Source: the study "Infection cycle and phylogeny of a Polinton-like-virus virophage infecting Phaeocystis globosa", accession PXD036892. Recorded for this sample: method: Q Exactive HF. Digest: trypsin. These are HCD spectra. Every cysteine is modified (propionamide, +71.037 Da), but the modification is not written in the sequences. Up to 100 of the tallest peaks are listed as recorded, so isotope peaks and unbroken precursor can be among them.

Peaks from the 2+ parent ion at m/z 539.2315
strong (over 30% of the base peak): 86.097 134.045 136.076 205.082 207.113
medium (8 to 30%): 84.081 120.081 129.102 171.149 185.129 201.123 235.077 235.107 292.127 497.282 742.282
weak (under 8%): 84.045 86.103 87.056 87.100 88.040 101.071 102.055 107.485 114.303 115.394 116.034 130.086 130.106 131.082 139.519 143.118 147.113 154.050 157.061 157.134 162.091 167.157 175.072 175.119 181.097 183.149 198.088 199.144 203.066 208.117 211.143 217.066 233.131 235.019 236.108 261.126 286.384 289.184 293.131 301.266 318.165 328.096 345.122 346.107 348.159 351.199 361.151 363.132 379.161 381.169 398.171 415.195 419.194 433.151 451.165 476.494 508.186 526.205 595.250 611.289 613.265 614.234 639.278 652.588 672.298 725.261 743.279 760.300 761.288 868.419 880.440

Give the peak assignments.
y1 +D 134.05; y2 +A 205.08; y3 +I 318.17; b2 +SF 235.11; b3 +Y 398.17; b5 +QS 613.27; b6 +M(+15.99) 760.30; y1-H2O 116.03; b5-H2O 595.25; b6-H2O 742.28; a2 207.11; internal IA-CO 157.13; internal IA 185.13; internal M(+15.99)I-CO 233.13; internal M(+15.99)I 261.13; internal YQ 292.13; internal QSM(+15.99)-H2O 345.12; internal SM(+15.99)I 348.16; internal YQS-H2O 361.15; internal QSM(+15.99) 363.13; internal YQS 379.16; internal SM(+15.99)IA 419.19; imm(Q-NH3) 84.05; imm(L/I) 86.10; imm(D) 88.04; imm(Q) 101.07; imm(F) 120.08; imm(Y) 136.08; imm(L/I) iso1 87.10; a2 iso1 208.12; b2 iso1 236.11; internal YQ iso1 293.13; b6-H2O iso1 743.28

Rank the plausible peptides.
SFYQSM(+15.99)IAD 0.99

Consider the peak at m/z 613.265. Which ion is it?
m/z 613.265 is b5: the first 5 residues (SFYQS), charge 1+.

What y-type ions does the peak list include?
y1, y2 and y3.

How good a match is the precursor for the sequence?
The m/z calculates to 539.2315, so the error is 0.0 ppm.